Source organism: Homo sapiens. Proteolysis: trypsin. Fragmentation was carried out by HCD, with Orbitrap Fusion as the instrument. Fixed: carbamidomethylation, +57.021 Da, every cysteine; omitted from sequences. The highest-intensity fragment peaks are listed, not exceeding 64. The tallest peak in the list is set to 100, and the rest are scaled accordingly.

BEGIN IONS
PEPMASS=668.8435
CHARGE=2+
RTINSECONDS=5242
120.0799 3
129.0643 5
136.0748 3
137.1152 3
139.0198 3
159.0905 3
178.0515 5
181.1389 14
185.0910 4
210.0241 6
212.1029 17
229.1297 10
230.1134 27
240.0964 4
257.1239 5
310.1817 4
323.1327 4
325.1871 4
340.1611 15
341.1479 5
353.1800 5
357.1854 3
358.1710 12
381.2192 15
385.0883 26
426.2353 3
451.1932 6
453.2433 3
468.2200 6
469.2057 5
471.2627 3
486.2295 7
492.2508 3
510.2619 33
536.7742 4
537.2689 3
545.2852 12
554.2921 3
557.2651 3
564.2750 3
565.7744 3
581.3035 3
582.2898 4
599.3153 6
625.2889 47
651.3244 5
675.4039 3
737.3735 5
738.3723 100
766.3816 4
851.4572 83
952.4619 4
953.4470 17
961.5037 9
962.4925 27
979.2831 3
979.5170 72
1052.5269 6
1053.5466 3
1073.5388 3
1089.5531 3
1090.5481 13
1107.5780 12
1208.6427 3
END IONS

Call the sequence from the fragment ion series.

The 2+ precursor at m/z 668.8435 corresponds to a neutral mass of 1335.672 Da.

y series read C-terminus first; origin at water plus a proton (19.018):
y1 181.1389: +162.1211 = R(+6.02)
y2 310.1817: +129.0428 = E
y3 381.2192: +71.0375 = A
y4 510.2619: +129.0427 = E
y5 625.2889: +115.0270 = D
y6 738.3723: +113.0834 = L/I
y7 851.4572: +113.0849 = L/I
y8 979.5170: +128.0598 = Q
y9 1107.5780: +128.0610 = Q
Mass difference, last y ion to MH+: 229.10 = possibly Q + T

The b series goes from the N-terminus, and its starting value is a proton (1.007):
b 129.0643: +128.0570 = possibly Q, or A + G
b 230.1134: +101.0491 = T
b 358.1710: +128.0576 = Q
b 486.2295: +128.0585 = Q
b 599.3153: +113.0858 = L/I

Putting the steps together: {128.0570}TQQLLDEAER[+6.0201]. This is not a full sequence. Each L may be isoleucine.

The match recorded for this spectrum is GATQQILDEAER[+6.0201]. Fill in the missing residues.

128.0570 Da is GA, whose residues add up to 128.059.
The whole peptide comes to 1335.673 Da, against 1335.672 measured.

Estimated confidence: very high
Marked peaks: 129.0643 = b2; 181.1389 = y1; 212.1029 = b3-H2O; 229.1297 = int(QQ-CO); 230.1134 = b3; 257.1239 = int(QQ); 310.1817 = y2; 340.1611 = b4-H2O; 341.1479 = b4-NH3; 358.1710 = b4; 381.2192 = y3; 426.2353 = y7(2+); 468.2200 = b5-H2O; 469.2057 = b5-NH3; 486.2295 = b5; 492.2508 = y4-H2O; 510.2619 = y4; 545.2852 = y9-H2O(2+); 554.2921 = y9(2+); 581.3035 = b6-H2O; 582.2898 = b6-NH3; 599.3153 = b6; 625.2889 = y5; 738.3723 = y6; 851.4572 = y7; 961.5037 = y8-H2O; 962.4925 = y8-NH3; 979.5170 = y8; 1090.5481 = y9-NH3; 1107.5780 = y9